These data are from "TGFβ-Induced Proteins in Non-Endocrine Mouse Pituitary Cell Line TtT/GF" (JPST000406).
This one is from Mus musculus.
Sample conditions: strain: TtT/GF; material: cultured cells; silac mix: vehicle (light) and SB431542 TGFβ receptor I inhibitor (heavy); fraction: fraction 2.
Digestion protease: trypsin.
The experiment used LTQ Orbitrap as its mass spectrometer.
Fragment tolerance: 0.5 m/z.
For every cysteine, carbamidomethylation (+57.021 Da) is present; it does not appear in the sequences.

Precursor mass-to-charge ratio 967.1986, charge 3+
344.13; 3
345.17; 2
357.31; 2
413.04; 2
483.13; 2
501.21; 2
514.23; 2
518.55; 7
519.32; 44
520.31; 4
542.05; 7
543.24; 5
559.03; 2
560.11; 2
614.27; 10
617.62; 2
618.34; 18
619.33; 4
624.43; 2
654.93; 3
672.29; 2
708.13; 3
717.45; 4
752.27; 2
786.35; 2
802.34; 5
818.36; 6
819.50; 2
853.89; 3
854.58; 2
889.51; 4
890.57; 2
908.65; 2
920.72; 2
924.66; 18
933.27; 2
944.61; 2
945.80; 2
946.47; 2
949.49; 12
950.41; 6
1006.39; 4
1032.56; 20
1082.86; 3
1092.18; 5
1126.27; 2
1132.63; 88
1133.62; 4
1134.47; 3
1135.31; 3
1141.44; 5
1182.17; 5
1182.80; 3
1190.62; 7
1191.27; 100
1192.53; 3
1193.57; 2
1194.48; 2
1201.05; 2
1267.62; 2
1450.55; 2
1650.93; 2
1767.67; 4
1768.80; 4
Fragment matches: 519.32: y5, 618.34: y6 +V, 717.45: y7 +V, 818.36: y8 +T, 889.51: y9 +A, 924.66: y18^2, 501.21: b6, 614.27: b7 +I, 1267.62: b13, 1092.18: b22^2, 1191.27: b24^2 +VV, 483.13: b6-H2O, 1032.56: b21-H2O^2, 1132.63: b23-H2O^2, 1182.17: b24-H2O^2, 520.31: y5 13C, 619.33: y6 13C, 819.50: y8 13C, 890.57: y9 13C
Match: VGSAADIPINISETDLSLLTATVVPPSGR[Label:13C(6)] (confidence 90%)
Modifications: a heavy SILAC label on R29 | Chemical formula: C120[13C]6H213N33O44 | Monoisotopic mass: 2898.5645 Da | Error: +3.2 ppm | Share of listed intensity explained: 71% | Bonds covered: 9 of 28 | Source protein: Filamin-A (Flna, Q8BTM8) | Residues: 1965-1993 | Precursor neutral mass: 2898.574 Da | Stretches of unproven order: V1-D6, P8-I11, S12-E13, T14-T20, P25-R29